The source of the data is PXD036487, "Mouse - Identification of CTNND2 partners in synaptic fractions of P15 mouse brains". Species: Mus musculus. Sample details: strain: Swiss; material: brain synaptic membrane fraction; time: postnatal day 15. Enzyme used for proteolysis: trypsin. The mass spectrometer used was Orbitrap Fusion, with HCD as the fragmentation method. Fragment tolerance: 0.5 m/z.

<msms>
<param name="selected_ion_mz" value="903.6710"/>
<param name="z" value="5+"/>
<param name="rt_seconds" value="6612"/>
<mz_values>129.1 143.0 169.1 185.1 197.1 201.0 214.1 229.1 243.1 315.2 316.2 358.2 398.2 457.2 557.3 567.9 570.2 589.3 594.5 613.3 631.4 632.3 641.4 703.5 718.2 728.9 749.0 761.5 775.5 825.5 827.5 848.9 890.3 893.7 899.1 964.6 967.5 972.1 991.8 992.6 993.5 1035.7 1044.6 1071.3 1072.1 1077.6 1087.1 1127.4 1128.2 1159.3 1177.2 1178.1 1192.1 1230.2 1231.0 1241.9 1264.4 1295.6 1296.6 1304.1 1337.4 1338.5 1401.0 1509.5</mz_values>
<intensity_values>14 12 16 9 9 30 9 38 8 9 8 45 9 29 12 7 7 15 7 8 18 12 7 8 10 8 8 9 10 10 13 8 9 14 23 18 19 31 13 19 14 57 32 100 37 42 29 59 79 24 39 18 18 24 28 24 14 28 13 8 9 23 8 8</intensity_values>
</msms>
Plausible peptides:
#1 AAATTSQPVLTSQQIETIFFKVPELYEIHKEFYDGLFPR: 98%
Modified residues: none
Formula: C211H317N49O61
Calculated mass: 4513.3210 Da
Protein match: Breakpoint cluster region protein (Bcr, Q6PAJ1)
Position in protein: 528-566
Taxon: Mus musculus
Stretches of unproven order: T5-Q7, P8-V9, L10-Q13, E16-F19, F20-E27, I28-D34, G35-R39
Ion assignments:
1044.6  y25^3
1087.1  y26^3
1295.6  y32^3
1230.2  b23^2 or y30^3
631.4  b7
589.3  y5
1264.4  y20^2
827.5  b9
143.0  b2
214.1  b3
315.2  b4
761.5  y12^2
398.2  b5-18
613.3  b7-18
1401.0  y35^3
1509.5  y24^2